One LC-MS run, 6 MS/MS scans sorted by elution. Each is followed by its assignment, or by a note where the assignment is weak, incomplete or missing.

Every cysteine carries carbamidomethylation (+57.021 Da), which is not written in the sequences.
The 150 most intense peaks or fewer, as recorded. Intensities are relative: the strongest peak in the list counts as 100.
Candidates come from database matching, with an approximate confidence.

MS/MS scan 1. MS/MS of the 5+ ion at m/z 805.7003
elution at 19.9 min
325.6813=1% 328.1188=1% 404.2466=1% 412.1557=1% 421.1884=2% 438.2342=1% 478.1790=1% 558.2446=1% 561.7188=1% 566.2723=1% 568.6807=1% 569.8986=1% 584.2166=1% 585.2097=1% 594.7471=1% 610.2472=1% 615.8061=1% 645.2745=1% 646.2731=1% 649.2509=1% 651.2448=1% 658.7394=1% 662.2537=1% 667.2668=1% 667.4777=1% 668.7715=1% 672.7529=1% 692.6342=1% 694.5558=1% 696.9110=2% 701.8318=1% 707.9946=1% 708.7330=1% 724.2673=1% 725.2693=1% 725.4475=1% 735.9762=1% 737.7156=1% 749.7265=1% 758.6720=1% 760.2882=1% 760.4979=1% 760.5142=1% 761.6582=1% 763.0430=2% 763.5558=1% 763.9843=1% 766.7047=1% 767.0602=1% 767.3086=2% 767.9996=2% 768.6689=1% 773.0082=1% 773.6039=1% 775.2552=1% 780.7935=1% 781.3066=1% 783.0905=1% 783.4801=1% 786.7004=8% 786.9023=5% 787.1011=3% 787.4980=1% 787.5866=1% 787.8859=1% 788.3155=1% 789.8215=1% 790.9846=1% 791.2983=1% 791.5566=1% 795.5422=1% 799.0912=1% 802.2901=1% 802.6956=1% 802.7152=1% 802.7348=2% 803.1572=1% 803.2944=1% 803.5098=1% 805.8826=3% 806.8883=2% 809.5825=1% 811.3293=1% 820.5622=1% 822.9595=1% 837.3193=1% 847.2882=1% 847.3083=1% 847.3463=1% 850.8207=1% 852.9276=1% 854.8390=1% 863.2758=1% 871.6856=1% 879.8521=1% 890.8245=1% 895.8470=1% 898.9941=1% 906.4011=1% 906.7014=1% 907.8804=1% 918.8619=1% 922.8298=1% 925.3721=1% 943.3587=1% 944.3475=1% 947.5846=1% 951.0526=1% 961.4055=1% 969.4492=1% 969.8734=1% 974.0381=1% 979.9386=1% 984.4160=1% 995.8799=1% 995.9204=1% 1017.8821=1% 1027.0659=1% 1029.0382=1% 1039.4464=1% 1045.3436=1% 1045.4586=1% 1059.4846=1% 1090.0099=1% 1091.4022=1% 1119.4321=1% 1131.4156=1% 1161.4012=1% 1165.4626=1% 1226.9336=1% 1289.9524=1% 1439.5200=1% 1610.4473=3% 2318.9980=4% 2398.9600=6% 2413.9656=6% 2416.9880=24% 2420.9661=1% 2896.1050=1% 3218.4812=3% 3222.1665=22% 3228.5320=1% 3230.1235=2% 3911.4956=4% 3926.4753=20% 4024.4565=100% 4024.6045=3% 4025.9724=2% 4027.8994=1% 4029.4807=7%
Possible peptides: {"(pyro)-QKPES(ph)DDDS(ph)DRENKGEDTEMQNDSFHSDSHMDR": 0.30, "(pyro)-QKPES(ph)DDDSDRENKGEDT(ph)EMQNDSFHSDSHMDR": 0.20, "(pyro)-QKPESDDDS(ph)DRENKGEDT(ph)EMQNDSFHSDSHMDR": 0.10}
Too few site-determining ions to place the modification firmly.
Annotation for the first candidate: 421.1884: y3 | 558.2446: y4 | 645.2745: y5 | 847.3463: y7 | 667.2668: y11^2 | 788.3155: y13^2 | 1119.4321: y19^2 | 1131.4156: y28^3 | 863.2758: b7 | 708.7330: b11^2 | 922.8298: b15^2 | 696.9110: b17^3 | 773.6039: b19^3 | 1017.8821: y17-17^2 | 724.2673: b12-98^2 | 995.8799: b17-98^2 | 802.2901: prec-17^5 | 4024.4565: prec

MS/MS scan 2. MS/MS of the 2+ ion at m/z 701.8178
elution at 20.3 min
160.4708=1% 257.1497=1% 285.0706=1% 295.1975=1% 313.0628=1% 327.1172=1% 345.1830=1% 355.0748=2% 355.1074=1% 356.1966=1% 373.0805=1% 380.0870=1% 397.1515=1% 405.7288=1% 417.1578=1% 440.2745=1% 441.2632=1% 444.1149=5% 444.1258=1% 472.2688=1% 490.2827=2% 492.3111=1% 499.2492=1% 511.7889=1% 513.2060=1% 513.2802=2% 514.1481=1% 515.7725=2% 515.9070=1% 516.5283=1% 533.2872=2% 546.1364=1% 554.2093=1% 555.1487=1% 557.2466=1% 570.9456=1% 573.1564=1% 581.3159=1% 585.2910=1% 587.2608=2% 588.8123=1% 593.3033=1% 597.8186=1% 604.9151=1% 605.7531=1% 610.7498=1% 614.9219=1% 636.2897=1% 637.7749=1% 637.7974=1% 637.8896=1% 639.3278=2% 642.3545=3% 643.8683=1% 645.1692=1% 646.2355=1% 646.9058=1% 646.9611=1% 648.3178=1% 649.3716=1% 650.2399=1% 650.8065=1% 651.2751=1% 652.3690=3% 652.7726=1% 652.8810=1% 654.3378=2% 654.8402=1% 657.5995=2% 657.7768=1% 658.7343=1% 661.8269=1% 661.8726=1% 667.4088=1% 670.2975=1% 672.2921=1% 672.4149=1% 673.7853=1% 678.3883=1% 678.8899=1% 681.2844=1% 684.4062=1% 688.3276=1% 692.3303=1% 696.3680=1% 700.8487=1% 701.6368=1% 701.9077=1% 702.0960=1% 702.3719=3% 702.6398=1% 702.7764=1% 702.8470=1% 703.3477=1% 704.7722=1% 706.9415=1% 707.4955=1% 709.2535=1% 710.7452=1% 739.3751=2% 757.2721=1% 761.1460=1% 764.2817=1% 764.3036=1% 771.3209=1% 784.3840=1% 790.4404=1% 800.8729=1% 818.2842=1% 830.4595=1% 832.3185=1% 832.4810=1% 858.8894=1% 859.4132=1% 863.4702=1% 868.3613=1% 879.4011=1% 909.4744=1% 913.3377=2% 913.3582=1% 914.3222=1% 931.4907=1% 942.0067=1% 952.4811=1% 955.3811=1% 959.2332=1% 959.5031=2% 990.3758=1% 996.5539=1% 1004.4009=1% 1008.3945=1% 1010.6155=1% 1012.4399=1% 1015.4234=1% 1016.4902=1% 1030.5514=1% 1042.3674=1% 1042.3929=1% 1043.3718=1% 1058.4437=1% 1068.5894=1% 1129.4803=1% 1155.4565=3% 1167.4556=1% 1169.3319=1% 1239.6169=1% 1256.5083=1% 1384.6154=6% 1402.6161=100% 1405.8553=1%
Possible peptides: {"(ac)-SY(ph)AEKPDEITK": 0.90}
PTMs: acetylation on the N-terminus and phosphorylation on Y2; From protein: Glucose-induced degradation protein 8 homolog (GID8, Q9NWU2); Position in protein: 2-12; Species: Homo sapiens; Residues whose order the peaks leave open: S1-Y2, K5-D7
Annotation: 490.2827: y4 | 830.4595: y7 | 959.5031: y8 | 515.7725: y9^2 | 373.0805: b2 | 444.1149: b3 | 573.1564: b4 | 913.3377: b7 | 1042.3674: b8 | 1155.4565: b9 | 1256.5083: b10 | 472.2688: y4-18 | 555.1487: b4-18 | 1402.6161: prec

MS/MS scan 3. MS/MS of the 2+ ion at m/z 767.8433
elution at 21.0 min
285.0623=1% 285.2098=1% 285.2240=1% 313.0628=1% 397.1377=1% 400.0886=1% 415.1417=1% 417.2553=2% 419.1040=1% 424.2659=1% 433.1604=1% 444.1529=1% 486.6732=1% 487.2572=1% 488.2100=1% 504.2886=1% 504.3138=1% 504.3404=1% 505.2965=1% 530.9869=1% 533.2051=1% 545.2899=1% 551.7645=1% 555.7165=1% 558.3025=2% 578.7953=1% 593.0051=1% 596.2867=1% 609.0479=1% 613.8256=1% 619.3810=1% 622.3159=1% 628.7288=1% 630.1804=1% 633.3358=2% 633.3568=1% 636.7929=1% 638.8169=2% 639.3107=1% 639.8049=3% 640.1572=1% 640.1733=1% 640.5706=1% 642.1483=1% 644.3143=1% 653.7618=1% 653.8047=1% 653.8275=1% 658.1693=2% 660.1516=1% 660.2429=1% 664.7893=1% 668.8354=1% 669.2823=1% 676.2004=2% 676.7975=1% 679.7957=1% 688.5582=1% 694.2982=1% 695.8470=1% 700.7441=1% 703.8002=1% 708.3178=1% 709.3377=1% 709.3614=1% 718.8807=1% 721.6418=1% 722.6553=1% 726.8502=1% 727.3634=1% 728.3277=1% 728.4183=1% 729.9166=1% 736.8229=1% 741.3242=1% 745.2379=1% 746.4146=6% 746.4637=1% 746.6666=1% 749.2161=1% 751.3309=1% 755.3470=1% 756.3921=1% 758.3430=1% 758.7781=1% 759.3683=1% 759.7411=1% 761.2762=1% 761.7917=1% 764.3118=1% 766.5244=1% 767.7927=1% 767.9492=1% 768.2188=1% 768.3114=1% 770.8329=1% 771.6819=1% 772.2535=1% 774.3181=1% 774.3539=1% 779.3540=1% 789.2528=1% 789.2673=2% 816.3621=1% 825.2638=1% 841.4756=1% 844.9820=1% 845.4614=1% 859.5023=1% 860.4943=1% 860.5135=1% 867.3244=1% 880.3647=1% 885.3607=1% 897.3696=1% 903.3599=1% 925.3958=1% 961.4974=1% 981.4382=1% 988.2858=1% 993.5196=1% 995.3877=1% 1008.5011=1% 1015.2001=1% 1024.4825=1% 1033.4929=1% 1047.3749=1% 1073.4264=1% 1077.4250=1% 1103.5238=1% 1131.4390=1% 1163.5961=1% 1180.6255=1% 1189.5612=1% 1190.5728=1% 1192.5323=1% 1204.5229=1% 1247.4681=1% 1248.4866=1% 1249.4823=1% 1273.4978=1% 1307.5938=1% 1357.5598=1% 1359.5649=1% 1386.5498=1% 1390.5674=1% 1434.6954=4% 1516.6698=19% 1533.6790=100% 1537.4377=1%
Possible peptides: {"EESSY(ph)ILESNRK": 0.70, "EES(ph)SYILESNRK": 0.10, "EESS(ph)YILESNRK": 0.05}
Too few site-determining ions to place the modification firmly.
From protein: Protein RUFY3 (RUFY3, Q7L099); Position in protein: 318-329; Species: Homo sapiens
Annotation for the first candidate: 417.2553: y3 | 504.2886: y4 | 633.3358: y5 | 746.4146: y6 | 859.5023: y7 | 551.7645: y8^2 | 1189.5612: y9 | 433.1604: b4 | 789.2673: b6 | 487.2572: y4-17 | 728.4183: y6-18 | 841.4756: y7-18 | 415.1417: b4-18 | 658.1693: b5-18 | 761.2762: a6 | 860.5135: y7 13C | 1190.5728: y9 13C

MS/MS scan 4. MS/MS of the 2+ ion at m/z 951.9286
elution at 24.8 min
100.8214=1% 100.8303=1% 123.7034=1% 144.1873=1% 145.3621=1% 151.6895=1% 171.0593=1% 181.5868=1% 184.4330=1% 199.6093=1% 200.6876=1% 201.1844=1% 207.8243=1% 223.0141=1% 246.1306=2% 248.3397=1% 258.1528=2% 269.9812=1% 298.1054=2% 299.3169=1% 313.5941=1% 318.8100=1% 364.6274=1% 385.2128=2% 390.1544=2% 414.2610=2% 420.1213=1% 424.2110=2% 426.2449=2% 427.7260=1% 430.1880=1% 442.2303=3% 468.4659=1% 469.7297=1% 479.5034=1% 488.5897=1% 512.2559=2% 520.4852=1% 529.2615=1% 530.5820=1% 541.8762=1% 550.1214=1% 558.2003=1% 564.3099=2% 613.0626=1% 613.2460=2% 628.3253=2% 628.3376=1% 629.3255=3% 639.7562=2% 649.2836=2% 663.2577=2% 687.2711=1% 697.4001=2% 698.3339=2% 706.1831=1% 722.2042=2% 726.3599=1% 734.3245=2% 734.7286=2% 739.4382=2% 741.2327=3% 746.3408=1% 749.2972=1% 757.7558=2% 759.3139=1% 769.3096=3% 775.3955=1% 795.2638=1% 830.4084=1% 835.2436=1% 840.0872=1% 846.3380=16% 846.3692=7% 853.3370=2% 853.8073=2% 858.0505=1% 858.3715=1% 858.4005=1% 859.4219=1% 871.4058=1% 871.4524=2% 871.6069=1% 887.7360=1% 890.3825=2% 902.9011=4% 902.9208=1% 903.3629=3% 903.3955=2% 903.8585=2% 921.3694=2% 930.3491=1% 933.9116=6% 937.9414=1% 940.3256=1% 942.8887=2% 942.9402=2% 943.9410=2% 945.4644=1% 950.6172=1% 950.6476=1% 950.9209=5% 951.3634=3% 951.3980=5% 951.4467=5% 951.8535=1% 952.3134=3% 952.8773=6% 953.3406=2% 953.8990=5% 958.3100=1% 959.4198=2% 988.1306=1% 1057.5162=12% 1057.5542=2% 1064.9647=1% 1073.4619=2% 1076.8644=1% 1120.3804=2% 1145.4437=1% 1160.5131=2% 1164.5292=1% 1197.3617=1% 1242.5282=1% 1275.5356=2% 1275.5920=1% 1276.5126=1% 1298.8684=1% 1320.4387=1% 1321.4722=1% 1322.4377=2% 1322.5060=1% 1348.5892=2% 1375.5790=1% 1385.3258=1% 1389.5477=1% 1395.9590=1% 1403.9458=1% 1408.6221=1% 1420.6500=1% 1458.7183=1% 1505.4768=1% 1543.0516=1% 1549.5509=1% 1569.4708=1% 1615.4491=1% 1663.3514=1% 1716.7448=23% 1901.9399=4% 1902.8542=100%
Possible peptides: {"VSPASSVDSNIPSSQGY(ph)K": 0.98}
PTMs: phosphorylation on Y17; From protein: AF4/FMR2 family member 4 (AFF4, Q9UHB7); Position in protein: 486-503; Species: Homo sapiens; Residues whose order the peaks leave open: V1-S2, P3-S5, S13-K18
Annotation: 749.2972: y6 | 846.3380: y7 | 959.4198: y8 | 1073.4619: y9 | 1160.5131: y10 | 1275.5356: y11 | 1716.7448: y16 | 442.2303: b5 | 529.2615: b6 | 628.3253: b7 | 1057.5162: b11 | 558.2003: y4-17 | 424.2110: b5-18 | 942.9402: prec-18^2 | 1902.8542: prec

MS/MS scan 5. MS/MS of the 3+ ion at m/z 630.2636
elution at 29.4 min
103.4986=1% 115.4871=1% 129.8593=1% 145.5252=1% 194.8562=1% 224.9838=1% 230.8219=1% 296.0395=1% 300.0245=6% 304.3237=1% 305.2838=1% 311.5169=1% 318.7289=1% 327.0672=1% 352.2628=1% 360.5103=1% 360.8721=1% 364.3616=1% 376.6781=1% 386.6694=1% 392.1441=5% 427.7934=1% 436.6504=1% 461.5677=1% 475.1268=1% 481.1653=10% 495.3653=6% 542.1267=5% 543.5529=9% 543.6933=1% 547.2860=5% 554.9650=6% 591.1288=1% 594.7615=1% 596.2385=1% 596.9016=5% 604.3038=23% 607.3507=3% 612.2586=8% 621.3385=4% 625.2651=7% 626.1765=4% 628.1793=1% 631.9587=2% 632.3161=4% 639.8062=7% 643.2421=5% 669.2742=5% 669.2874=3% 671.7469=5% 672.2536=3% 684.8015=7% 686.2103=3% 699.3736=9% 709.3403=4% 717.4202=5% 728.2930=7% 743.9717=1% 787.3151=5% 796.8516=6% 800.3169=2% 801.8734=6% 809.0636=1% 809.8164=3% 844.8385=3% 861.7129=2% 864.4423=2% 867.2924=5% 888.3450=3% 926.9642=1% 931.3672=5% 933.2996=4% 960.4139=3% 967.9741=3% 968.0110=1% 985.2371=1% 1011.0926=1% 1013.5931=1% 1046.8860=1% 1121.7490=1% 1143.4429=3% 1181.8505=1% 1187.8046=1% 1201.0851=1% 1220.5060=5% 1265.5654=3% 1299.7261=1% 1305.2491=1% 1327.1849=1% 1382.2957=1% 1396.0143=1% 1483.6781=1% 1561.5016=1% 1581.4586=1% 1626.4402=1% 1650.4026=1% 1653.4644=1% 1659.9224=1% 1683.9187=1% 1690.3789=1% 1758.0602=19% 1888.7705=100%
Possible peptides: {"HMREDMEY(ph)IGLDSGR": 0.90}
PTMs: phosphorylation on Y8; From protein: Isoform 4 of CLIP-associating protein 1 (CLASP1, Q7Z460-4); Position in protein: 641-655; Species: Homo sapiens; Residues whose order the peaks leave open: H1-D5, Y8-I9, D12-R15
Annotation: 547.2860: y5 | 604.3038: y6 | 960.4139: y8 | 1220.5060: y10 | 669.2742: b5 | 800.3169: b6 | 643.2421: b9^2 | 671.7469: b10^2 | 728.2930: b11^2 | 699.3736: y7-18 | 392.1441: b6-17^2 | 1888.7705: prec | 672.2536: b10^2 13C

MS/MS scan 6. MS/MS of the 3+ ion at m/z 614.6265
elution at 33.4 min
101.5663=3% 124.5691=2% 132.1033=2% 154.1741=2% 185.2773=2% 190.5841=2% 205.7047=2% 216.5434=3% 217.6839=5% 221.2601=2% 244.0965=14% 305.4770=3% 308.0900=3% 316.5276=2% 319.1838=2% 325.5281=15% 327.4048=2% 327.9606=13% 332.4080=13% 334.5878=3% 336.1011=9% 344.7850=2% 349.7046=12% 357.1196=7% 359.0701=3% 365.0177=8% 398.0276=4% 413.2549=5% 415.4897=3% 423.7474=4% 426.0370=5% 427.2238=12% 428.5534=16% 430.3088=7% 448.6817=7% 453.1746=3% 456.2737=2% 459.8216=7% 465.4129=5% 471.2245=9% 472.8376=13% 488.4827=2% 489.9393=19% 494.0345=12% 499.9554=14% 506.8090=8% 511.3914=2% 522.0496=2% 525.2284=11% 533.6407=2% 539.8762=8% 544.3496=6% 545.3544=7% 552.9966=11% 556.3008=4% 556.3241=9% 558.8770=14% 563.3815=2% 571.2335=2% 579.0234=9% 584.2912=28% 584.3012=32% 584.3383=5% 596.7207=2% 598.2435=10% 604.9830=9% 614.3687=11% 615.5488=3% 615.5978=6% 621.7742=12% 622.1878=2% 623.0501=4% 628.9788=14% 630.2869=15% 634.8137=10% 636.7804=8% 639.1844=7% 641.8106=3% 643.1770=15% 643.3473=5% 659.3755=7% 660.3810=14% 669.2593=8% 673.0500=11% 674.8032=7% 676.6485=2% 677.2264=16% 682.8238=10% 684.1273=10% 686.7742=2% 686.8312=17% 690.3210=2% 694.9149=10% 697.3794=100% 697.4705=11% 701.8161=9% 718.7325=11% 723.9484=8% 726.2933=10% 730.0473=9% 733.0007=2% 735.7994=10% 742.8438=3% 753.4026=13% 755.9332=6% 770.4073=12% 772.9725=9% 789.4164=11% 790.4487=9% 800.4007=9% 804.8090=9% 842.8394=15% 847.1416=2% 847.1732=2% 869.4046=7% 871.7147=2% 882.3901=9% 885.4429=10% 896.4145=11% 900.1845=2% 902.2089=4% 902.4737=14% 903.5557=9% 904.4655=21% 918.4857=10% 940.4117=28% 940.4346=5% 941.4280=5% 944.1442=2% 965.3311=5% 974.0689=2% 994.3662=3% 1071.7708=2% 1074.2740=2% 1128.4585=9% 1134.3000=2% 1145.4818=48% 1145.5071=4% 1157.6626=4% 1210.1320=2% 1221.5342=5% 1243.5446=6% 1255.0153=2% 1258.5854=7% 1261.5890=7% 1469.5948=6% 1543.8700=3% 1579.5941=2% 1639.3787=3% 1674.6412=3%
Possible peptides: {"RGPCIIY(ph)NEDNGIIK": 0.99}
PTMs: phosphorylation on Y7; From protein: Large ribosomal subunit protein uL4 (RPL4, P36578); Position in protein: 205-219; Species: Homo sapiens; Residues whose order the peaks leave open: R1-C4, N8-E9, I13-K15
Annotation: 430.3088: y4 | 544.3496: y5 | 659.3755: y6 | 902.4737: y8 | 1145.4818: y9 | 1258.5854: y10 | 471.2245: b4 | 584.3012: b5 | 697.3794: b6 | 940.4117: b7 | 1469.5948: b12 | 770.4073: y7-18 | 885.4429: y8-17 | 1128.4585: y9-17 | 726.2933: b12-18^2

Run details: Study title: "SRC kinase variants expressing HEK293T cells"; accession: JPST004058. The material is from Homo sapiens. Conditions of this sample: strain: HEK293T; material: cell lysate; extract: TiO2 phosphopeptide enrichment. Enzyme: trypsin.